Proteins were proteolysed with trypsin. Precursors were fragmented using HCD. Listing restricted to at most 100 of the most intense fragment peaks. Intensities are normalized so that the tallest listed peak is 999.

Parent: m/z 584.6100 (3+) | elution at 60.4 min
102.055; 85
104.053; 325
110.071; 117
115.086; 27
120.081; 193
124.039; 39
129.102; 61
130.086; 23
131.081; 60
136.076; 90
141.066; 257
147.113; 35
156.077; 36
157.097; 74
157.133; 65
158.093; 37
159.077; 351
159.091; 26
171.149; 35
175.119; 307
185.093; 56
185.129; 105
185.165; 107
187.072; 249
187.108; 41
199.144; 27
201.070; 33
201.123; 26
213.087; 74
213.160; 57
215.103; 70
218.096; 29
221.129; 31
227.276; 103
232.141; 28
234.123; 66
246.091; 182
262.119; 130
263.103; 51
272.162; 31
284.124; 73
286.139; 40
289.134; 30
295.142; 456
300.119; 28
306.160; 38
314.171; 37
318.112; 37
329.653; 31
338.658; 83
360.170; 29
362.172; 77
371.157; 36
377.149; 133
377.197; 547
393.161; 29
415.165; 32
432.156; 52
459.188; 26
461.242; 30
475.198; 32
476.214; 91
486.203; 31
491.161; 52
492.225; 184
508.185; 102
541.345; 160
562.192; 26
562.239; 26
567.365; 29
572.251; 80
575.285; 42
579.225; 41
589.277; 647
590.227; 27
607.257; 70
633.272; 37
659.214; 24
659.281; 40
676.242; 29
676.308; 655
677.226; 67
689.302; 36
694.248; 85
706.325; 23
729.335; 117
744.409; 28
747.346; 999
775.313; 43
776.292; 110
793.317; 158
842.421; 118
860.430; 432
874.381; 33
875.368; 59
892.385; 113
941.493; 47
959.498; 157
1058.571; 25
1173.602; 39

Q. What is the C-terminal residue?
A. Arginine, R.

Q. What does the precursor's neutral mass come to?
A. That works out to 1750.808 Da: (m/z − 1.00728) × 3.

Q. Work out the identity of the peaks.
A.
175.119,y1
306.160,y2
377.197,y3
492.225,y4
589.277,y5
295.142,y5++
676.308,y6
338.658,y6++
747.346,y7
860.430,y8
959.498,y9
1058.571,y10
1173.602,y11
187.072,b2
318.112,b3
432.156,b4
579.225,b5
694.248,b6
793.317,b7
892.385,b8
158.093,y1-NH3
289.134,y2-NH3
360.170,y3-NH3
475.198,y4-NH3
572.251,y5-NH3
286.139,y5-H2O++
659.281,y6-NH3
329.653,y6-H2O++
729.335,y7-H2O
842.421,y8-H2O
941.493,y9-H2O
562.192,b5-NH3
676.242,b6-H2O
677.226,b6-NH3
775.313,b7-H2O
776.292,b7-NH3
874.381,b8-H2O
875.368,b8-NH3
159.077,a2
157.097,internal SP-CO
157.133,internal IA-CO
171.149,internal VV-CO
185.093,internal SP
185.129,internal IA
185.165,internal VI-CO
187.108,internal DV-CO
199.144,internal VV
213.087,internal PD
213.160,internal VI
215.103,internal DV
218.096,internal MN-CO
234.123,internal NF-CO
246.091,internal MN
262.119,internal NF
263.103,internal FD
272.162,internal IAS
284.124,internal PDA
300.119,internal SPD
314.171,internal DVV
362.172,internal FDV
371.157,internal ASPD
377.149,internal NFD
393.161,internal MNF
415.165,internal PDAM
461.242,internal FDVV
476.214,internal NFDV
508.185,internal MNFD
102.055,imm(E)
104.053,imm(M)
120.081,imm(F)

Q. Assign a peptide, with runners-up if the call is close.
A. GEMNFDVVIASPDAMR
Chance of being right: 0.99
Also possible: none close

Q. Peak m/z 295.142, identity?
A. m/z 295.142 = y5++; the last 5 residues (PDAMR), charge 2+.

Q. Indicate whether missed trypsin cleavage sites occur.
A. Zero.

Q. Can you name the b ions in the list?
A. b2, b3, b4, b5, b6, b7 and b8.

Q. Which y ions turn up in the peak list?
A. y1, y2, y3, y4, y5, y6, y7, y8, y9, y10 and y11.